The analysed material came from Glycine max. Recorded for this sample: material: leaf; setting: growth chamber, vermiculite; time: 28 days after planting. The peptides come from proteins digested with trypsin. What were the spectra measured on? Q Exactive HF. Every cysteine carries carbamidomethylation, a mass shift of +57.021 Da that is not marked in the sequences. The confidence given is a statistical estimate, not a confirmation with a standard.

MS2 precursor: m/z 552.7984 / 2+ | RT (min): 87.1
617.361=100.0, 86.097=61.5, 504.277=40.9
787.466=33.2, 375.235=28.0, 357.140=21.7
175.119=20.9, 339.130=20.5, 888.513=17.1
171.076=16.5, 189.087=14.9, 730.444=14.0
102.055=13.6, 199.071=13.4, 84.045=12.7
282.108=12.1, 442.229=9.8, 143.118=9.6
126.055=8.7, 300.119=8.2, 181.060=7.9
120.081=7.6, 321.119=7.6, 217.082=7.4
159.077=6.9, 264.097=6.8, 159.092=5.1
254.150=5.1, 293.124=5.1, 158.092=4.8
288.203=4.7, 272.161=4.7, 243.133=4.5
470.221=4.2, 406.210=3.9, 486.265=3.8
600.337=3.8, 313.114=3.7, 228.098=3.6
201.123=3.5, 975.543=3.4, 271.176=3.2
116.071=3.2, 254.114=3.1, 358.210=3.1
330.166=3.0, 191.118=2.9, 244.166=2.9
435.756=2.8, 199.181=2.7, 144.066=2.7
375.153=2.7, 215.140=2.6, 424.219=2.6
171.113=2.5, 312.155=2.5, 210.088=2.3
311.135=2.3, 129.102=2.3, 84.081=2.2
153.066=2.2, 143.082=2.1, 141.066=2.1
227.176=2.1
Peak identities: 175.119 (y1 +R), 288.203 (y2 +L), 375.235 (y3 +S), 504.277 (y4 +E), 617.361 (y5 +L), 730.444 (y6 +I), 787.466 (y7 +G), 888.513 (y8 +T), 975.543 (y9 +S), 217.082 (b2 +ES), 375.153 (b4 +TG), 158.092 (y1-NH3), 271.176 (y2-NH3), 358.210 (y3-NH3), 486.265 (y4-H2O), 600.337 (y5-NH3), 435.756 (y8-H2O²⁺), 199.071 (b2-H2O), 300.119 (b3-H2O), 357.140 (b4-H2O), 470.221 (b5-H2O), 102.055 (a1), 189.087 (a2), 141.066 (TG-H2O internal), 143.118 (GI-CO internal), 159.077 (TG internal), 171.113 (GI internal), 199.181 (IL-CO internal), 201.123 (SL internal), 215.140 (LE-CO internal), 227.176 (IL internal), 243.133 (LE internal), 254.150 (TGI-H2O internal), 272.161 (TGI internal), 312.155 (LES-H2O internal), 330.166 (LES internal), 84.045 (imm(E-H2O)), 86.097 (imm(L/I))
Plausible peptides:
1. ESTGILESLR [very strong, 99%]
Elemental formula: C46H81N13O18 | Theoretical neutral mass: 1103.5823 Da | Mass error: -0.0 ppm | Explained intensity: 77% | Bond coverage: 9 of 9 | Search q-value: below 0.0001 | Neutral mass: 1103.582 Da | Order not fixed by the main ion series: none